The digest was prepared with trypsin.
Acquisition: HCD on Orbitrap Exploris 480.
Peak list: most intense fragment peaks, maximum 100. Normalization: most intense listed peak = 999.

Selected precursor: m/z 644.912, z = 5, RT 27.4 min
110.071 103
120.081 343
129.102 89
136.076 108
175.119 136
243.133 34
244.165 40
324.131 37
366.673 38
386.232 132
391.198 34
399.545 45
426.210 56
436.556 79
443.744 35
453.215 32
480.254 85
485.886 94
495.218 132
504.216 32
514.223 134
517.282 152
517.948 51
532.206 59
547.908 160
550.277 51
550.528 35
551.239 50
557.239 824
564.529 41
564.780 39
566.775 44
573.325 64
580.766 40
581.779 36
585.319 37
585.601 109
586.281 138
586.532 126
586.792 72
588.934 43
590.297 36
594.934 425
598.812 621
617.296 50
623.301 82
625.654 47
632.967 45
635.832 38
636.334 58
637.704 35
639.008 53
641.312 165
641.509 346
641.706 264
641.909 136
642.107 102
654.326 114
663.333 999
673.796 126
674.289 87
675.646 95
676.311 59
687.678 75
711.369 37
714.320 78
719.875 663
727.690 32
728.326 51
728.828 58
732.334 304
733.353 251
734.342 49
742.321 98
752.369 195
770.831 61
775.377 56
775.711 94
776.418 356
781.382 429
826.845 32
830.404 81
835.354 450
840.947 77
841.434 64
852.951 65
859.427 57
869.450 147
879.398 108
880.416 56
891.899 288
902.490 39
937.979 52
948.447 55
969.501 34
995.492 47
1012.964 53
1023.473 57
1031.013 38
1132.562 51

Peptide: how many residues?
28 residues.

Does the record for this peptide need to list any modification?
No reportable modification.

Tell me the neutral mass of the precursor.
3219.524 Da [(m/z − 1.00728) × 5].

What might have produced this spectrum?
IREMDSFSGHADHGELLEYFDRTGGPKR
Probability: 99%

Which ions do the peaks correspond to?
Imm-H: 110.071
Imm-F: 120.081
Imm-Y: 136.076
y1+: 175.119
EL internal: 243.133
HAD internal: 324.131
b6++: 366.673
y7++: 386.232
y10+++: 399.545
y8++: 443.744
y12+++: 480.254
b13+++: 495.218
b14+++: 514.223
y9++: 517.282
y13+++: 517.948
b15+++: 557.239
b10++: 580.766
y10-NH3++: 590.297
b16+++: 594.934
y10++: 598.812
y16+++: 625.654
precursor-H2O^5: 641.312
precursor-NH3^5: 641.509
precursor-NH3^5 13C: 641.706
precursor-NH3^5 13C2: 641.909
precursor-NH3^5 13C3: 642.107
y11-H2O++: 654.326
y11++: 663.333
b12++: 673.796
b18+++: 675.646
y18+++: 687.678
y12-NH3++: 711.369
b6-H2O+: 714.320
y12++: 719.875
b6+: 732.334
y19+++: 733.353
b13++: 742.321
y20+++: 752.369
b14++: 770.831
y13++: 776.418
y21+++: 781.382
b15-NH3++: 826.845
y22+++: 830.404
b15++: 835.354
y14++: 840.947
y15++: 869.450
b7+: 879.398
b16++: 891.899
y16++: 937.979
b17++: 948.447
y17++: 995.492
b18++: 1012.964
y18++: 1031.013

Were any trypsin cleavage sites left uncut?
3 found, after R2, R22 and K27.

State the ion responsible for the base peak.
The ion y11++ accounts for m/z 663.333: the last 11 residues (EYFDRTGGPKR), charge 2+.